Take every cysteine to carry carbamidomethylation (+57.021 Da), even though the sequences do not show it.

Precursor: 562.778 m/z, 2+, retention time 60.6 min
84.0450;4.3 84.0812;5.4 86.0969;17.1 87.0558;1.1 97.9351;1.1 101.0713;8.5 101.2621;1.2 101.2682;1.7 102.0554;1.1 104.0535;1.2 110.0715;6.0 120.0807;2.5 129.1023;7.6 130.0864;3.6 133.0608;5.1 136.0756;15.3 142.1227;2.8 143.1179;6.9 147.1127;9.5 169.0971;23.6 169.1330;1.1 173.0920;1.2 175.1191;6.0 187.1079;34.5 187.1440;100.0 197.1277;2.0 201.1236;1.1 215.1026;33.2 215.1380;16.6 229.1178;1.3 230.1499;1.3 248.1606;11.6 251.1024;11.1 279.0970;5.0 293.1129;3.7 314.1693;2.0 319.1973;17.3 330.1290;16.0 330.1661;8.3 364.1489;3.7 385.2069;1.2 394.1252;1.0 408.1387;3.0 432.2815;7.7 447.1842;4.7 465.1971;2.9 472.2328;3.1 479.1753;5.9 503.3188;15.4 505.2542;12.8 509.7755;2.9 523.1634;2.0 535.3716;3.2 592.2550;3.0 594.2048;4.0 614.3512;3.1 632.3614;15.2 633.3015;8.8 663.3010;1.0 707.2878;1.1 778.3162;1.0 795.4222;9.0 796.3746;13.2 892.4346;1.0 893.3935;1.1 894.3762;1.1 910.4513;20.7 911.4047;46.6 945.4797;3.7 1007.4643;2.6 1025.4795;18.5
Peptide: VDDYEALATK
Reliability: 99%
Alternatives: none close
PTMs: none | Intensity explained: 50% | Backbone bonds with an ion: 9 of 9 | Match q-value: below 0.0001 | Precursor neutral mass: 1123.541 Da
Peak annotations:
immonium E-18 84.0450
immonium K-17 84.0812
immonium L/I 86.0969
immonium E 102.0554
y1-18 129.1023
y1-17 130.0864
immonium Y 136.0756
y1 147.1127
int(AT) 173.0920
a2 187.1079
b2 215.1026
y2-18 230.1499
y2 248.1606
int(DY-28) 251.1024
int(DY) 279.0970
int(YE) 293.1129
int(EAL) 314.1693
y3 319.1973
b3 330.1290
int(YEA) 364.1489
int(EALA) 385.2069
int(DDY) 394.1252
int(DYE) 408.1387
y4 432.2815
int(DYEA) 479.1753
y5 503.3188
int(DDYE) 523.1634
y6-18 614.3512
y6 632.3614
y7 795.4222
y8-18 892.4346
y8 910.4513
y9-18 1007.4643
y9 1025.4795

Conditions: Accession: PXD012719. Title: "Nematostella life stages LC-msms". The sample material stems from Nematostella vectensis. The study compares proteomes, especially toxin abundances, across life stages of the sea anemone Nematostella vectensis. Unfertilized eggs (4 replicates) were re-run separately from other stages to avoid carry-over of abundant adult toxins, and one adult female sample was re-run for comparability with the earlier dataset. Digest: trypsin. The instrument in this experiment was Q Exactive; ions were fragmented by HCD.